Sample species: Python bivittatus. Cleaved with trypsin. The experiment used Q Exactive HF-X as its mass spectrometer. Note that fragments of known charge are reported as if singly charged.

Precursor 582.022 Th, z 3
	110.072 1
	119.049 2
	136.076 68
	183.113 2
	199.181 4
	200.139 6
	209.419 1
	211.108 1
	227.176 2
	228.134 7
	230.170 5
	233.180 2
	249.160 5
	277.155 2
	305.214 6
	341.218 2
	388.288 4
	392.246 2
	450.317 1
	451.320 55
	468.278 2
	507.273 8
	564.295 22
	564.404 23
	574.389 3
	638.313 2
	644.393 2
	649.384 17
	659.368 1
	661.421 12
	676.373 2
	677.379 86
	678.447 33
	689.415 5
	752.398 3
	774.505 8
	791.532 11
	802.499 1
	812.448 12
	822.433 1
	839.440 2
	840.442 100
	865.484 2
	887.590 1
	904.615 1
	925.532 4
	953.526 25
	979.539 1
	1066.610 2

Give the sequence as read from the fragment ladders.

Precursor m/z = 582.022, charge = 3+, neutral mass = 1743.044 Da.

y series from the C-terminal end, starting value H2O + H+ (19.018):
y1 451.320: +432.302 = K(+304.21)
y2 564.404: +113.084 = L/I
y3 678.447: +114.043 = N
y4 791.532: +113.085 = L/I
y5 904.615: +113.083 = L/I
MH+ exceeds the last y ion by 839.44, corresponding to a gap of unknown composition

The b ladder begins at 1.007 (a proton) and is read from the N-terminus:
b1 392.246: +391.239 = S with the terminal +304.21
b2 507.273: +115.027 = D
b3 564.295: +57.022 = G
b4 677.379: +113.084 = L/I
b5 840.442: +163.063 = Y
b6 953.526: +113.084 = L/I
b7 1066.610: +113.084 = L/I
The whole peptide (MH+ - H2O) lies 659.43 above the last b ion, matching a gap of unknown composition

The matching sequence is [TMTpro]-SDGIYIINLK[TMTpro], which has a calculated mass of 1743.043 Da. These steps cannot tell L from I.

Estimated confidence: 99%
Peak assignments:
| m/z | ion |
|---|---|
| 136.076 | imm(Y) |
| 199.181 | int. II-CO |
| 200.139 | int. IN-CO |
| 227.176 | int. II |
| 228.134 | int. IN |
| 249.160 | int. IY-CO |
| 277.155 | int. IY |
| 305.214 | intact tag |
| 341.218 | int. IIN |
| 392.246 | b1 |
| 451.320 | y1 |
| 507.273 | b2 |
| 564.295 | b3 |
| 564.404 | y2 |
| 649.384 | a4 |
| 659.368 | b4-H2O |
| 661.421 | y3-NH3 |
| 677.379 | b4 |
| 678.447 | y3 |
| 774.505 | y4-NH3 |
| 791.532 | y4 |
| 812.448 | a5 |
| 822.433 | b5-H2O |
| 840.442 | b5 |
| 887.590 | y5-NH3 |
| 904.615 | y5 |
| 925.532 | a6 |
| 953.526 | b6 |
| 1066.610 | b7 |